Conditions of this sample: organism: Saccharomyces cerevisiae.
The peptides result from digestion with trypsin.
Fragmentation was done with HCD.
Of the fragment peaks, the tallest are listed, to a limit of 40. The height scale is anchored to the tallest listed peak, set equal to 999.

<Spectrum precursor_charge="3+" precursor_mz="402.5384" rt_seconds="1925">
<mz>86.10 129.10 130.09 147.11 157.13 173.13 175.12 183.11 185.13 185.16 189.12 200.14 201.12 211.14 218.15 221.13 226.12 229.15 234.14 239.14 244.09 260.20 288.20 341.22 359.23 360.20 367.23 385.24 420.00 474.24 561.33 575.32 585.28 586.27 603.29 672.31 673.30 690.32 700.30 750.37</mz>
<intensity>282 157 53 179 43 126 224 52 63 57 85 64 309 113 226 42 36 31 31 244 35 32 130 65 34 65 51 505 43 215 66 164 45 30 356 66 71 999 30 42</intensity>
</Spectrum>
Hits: {"IVNEASDKDSK": "90%"}
Modified residues: none | Cleavages seen: 4 of 10 | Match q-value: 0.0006 | Order not shown by the fragments: I1-E4, A5-D7, K8-D9
Annotation:
imm L/I 86.10
y1-H2O 129.10
y1-NH3 130.09
y1 147.11
a2 185.16
y2 234.14
y4++ 239.14
y7 750.37